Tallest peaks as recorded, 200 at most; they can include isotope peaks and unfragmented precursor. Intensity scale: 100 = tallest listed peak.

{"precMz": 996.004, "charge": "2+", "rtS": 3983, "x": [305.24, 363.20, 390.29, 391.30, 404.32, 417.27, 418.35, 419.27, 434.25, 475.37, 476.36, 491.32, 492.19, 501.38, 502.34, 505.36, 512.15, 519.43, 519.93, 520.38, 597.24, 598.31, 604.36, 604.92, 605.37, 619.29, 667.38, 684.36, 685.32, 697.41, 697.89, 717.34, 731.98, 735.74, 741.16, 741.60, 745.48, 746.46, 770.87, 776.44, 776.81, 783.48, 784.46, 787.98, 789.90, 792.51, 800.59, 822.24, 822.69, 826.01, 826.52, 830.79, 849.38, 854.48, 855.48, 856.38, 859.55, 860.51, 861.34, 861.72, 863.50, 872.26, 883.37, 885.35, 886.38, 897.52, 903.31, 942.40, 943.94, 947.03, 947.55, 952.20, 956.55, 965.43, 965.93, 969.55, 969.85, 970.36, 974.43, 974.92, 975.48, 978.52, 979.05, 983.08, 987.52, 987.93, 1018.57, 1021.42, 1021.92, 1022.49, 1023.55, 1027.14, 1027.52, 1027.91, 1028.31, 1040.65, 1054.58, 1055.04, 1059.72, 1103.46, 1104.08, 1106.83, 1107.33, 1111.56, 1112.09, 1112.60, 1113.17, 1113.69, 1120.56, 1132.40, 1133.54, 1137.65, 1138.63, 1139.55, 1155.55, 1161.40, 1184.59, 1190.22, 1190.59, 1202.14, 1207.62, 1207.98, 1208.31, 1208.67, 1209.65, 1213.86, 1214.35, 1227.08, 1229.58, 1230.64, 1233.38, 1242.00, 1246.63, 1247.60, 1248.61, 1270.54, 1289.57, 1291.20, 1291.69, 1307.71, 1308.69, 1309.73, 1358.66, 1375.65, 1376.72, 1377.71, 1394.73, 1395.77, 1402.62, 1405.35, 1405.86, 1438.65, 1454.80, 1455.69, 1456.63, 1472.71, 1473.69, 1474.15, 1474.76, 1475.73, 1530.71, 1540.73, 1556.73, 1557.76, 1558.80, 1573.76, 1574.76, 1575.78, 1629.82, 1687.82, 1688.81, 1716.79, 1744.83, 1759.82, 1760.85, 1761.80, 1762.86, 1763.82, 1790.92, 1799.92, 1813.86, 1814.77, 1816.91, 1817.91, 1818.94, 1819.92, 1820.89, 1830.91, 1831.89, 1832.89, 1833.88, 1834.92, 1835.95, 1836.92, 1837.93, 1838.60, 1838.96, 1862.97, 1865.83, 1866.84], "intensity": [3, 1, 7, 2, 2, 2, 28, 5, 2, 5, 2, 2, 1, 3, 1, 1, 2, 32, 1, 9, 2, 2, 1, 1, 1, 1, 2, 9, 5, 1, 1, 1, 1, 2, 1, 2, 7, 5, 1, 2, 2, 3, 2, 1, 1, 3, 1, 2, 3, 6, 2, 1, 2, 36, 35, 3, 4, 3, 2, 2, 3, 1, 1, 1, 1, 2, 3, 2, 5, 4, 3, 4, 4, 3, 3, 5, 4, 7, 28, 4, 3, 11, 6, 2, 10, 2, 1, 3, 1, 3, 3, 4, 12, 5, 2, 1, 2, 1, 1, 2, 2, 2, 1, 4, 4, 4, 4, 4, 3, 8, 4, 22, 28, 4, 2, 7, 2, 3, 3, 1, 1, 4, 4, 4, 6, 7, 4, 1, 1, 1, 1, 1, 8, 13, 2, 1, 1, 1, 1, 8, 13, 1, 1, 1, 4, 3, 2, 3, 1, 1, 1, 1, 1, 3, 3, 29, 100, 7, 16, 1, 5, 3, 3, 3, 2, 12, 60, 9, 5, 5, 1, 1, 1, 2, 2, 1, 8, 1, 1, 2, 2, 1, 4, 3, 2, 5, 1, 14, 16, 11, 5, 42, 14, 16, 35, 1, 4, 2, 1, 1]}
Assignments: 854.48 -> y8+, 519.43 -> b2+, 1472.71 -> y13+, 418.35 -> b1+, 1137.65 -> b7+, 1573.76 -> y14+, 684.36 -> y6+, 1246.63 -> y11+, 1307.71 -> b9+, 390.29 -> a1+, 745.48 -> b4+, 419.27 -> b1+ isotope, 685.32 -> y6+ isotope, 969.55 -> y9+, 859.55 -> b5+, 1376.72 -> b10-H2O+, 1208.67 -> b8+, 1816.91 -> b14+, 1817.91 -> b14+ isotope, 1455.69 -> y13-NH3+, 1556.73 -> y14-NH3+, 1190.59 -> b8-H2O+, 1540.73 -> b11-NH3+, 783.48 -> y7+, 1120.56 -> b7-NH3+, 501.38 -> b2-H2O+, 1456.63 -> y13-NH3+ isotope, 1799.92 -> b14-NH3+, 784.46 -> y7+ isotope, 502.34 -> b2-H2O+ isotope
Candidates:
1. (+304.21)-LTPENYDAVSYASTR	0.99
Formula: C81[13C]7H136N20[15N]2O30; Cleavages seen: 9 of 14; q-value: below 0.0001; Protein: PNPLA domain-containing protein (KY5_6746c, A0A291QJW7); Position in protein: 168-182; Species: Streptomyces formicae; Stretches of unproven order: P3-E4, S10-T14

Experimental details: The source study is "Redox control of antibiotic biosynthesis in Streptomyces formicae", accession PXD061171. The analysed material came from Streptomyces formicae. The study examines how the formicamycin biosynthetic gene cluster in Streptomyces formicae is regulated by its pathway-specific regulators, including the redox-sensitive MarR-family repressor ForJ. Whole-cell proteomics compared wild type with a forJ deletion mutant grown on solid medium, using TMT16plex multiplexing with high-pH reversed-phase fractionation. Sample conditions: material: whole-cell biomass; medium: SFM agar; time: 5 days growth. Digestion: trypsin. The instrument in this experiment was Orbitrap Eclipse; ions were fragmented by CID. Expect fragment mass errors of up to 0.5 m/z.